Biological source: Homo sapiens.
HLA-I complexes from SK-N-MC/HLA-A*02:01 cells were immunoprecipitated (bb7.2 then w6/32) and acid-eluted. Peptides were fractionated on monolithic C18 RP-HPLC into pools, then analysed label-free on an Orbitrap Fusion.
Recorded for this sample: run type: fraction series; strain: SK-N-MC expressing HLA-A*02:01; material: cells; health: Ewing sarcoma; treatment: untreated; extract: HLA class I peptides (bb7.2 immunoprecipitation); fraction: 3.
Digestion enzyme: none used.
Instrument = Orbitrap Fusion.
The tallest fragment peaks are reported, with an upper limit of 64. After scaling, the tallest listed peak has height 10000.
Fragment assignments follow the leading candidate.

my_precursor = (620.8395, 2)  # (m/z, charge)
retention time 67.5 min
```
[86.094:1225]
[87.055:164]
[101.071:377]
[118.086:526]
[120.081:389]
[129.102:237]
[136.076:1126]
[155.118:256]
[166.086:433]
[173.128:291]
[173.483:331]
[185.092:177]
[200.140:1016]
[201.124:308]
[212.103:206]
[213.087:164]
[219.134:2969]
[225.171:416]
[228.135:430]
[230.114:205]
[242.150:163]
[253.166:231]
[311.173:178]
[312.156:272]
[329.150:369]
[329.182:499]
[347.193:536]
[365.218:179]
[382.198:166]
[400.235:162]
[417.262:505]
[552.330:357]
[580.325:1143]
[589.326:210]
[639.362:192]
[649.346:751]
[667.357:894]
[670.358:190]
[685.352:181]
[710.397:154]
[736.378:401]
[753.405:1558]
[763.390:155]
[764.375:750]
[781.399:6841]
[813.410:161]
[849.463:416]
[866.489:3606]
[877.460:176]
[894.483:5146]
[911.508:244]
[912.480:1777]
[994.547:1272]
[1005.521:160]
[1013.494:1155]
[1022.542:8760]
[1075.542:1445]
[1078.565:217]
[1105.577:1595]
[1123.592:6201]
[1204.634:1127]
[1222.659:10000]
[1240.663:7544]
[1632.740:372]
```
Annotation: y1+ +V (118.086); y2+ +T (219.134); y3+ +Q (347.193); b3+ +RLF (417.262); b4+ +Y (580.325); b5+ +S (667.357); b6+ +N (781.399); b7+ +I (894.483); b8+ +Q (1022.542); b9+ +T (1123.592); y2-H2O+ (201.124); y3-H2O+ (329.182); b2-NH3+ (253.166); b3-NH3+ (400.235); b5-H2O+ (649.346); b6-H2O+ (763.390); b6-NH3+ (764.375); b6-H2O++ (382.198); b7-NH3+ (877.460); b8-NH3+ (1005.521); b9-H2O+ (1105.577); a4+ (552.330); a5+ (639.362); a6+ (753.405); a7+ (866.489); a8+ (994.547); prec+ (1240.663); internal-NI-CO (200.140); internal-QT-H2O (212.103); internal-NI (228.135); internal-QT (230.114); internal-IQ (242.150); L/I immonium (86.094); N immonium (87.055); Q immonium (101.071); F immonium (120.081); Y immonium (136.076)
Peptide candidates:
1. RLFYSNIQTV: 0.99
Precursor mass error: +2.6 ppm
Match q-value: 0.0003
Protein match: DNA-directed RNA polymerase II subunit RPB1 (POLR2A, P24928)
Location: 666-675